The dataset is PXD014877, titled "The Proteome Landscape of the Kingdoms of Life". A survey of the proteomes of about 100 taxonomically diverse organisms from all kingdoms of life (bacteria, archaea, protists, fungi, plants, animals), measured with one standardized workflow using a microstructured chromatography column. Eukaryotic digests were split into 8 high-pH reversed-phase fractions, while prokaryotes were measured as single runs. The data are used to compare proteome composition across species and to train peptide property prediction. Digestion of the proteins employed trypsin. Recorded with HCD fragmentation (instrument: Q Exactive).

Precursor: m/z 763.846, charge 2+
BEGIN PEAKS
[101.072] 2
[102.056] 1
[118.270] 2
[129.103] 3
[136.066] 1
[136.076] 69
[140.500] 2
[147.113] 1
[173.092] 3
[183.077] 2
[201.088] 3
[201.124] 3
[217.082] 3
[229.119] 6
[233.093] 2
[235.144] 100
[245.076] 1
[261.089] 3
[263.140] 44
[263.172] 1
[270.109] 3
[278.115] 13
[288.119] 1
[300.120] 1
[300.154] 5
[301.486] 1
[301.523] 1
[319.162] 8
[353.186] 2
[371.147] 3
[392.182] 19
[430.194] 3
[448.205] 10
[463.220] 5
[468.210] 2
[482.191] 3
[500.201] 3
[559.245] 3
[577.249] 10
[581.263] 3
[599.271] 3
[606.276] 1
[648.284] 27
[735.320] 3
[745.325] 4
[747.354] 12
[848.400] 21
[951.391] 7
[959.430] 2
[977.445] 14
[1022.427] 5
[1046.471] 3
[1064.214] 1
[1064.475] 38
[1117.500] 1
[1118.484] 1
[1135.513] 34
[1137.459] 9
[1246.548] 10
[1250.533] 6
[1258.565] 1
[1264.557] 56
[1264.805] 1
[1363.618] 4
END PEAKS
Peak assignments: 147.11 y_1 +K, 319.16 y_3 +GD, 448.21 y_4 +E, 577.25 y_5 +E, 648.28 y_6 +A, 747.35 y_7 +V, 848.40 y_8 +T, 977.45 y_9 +E, 1064.48 y_10 +S, 1135.51 y_11 +A, 1264.56 y_12 +E, 1363.62 y_13 +V, 263.14 b_2 +YV, 392.18 b_3 +E, 463.22 b_4 +A, 129.10 y_1-H2O, 430.19 y_4-H2O, 959.43 y_9-H2O, 1046.47 y_10-H2O, 1117.50 y_11-H2O, 1118.48 y_11-NH3, 1246.55 y_12-H2O, 235.14 a_2, 173.09 int EA-CO, 183.08 int EA-H2O, 201.09 int EA, 201.12 int TV, 217.08 int SE, 229.12 int VE, 270.11 int EAS-H2O, 288.12 int EAS, 300.15 int VEA, 102.06 imm(E), 136.08 imm(Y)
Candidates, best first:
  YVEASETVAEEGDK	very high, 99%
Elemental formula: C64H99N15O28 | Source protein: Peptidyl-prolyl cis-trans isomerase D (PPID, E1BXG9)